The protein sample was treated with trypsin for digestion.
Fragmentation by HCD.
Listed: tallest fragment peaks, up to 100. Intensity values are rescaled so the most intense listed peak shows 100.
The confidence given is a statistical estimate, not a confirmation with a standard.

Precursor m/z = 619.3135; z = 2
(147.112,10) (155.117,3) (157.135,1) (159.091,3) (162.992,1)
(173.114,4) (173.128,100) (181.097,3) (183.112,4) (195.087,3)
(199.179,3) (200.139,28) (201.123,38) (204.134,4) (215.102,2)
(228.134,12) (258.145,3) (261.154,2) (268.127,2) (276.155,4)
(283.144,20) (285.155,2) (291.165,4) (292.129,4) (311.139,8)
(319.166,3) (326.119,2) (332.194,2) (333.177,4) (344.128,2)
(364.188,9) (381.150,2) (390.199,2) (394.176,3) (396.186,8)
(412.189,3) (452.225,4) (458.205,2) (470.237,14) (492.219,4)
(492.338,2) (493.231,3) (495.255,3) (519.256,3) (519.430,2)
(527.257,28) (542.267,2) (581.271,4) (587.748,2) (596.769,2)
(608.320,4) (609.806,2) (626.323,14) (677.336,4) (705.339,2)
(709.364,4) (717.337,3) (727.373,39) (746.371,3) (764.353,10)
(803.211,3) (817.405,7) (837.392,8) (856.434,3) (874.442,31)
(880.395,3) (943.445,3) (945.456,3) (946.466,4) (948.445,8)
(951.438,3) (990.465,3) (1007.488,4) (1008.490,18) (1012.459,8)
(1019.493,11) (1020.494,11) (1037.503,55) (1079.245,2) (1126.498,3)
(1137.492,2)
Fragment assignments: y1 147.112, y2 276.155, y3 333.177, y4 470.237, y5 527.257, y6 626.323, y7 727.373, y8 874.442, y9 1037.503, y9++ 519.256, b2 201.123, b3 364.188, y2-H2O 258.145, y4-H2O 452.225, y6-H2O 608.320, y7-H2O 709.364, y8-H2O 856.434, y9-H2O 1019.493, b2-H2O 183.112, a2 173.128, internal GH 195.087, internal YF-CO 283.144, internal YF 311.139, internal GHGE 381.150, internal YFT-H2O 394.176, internal YFT 412.189, y9-H2O isotope 1020.494
Leading candidate: TVYFTVGHGEK
Confidence: confident
Alternative assignments: none in contention
Calculated monoisotopic mass: 1236.6139 Da
Precursor error: -1.2 ppm
Matched intensity: 66%
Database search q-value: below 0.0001
Residues whose order the peaks leave open: T1-V2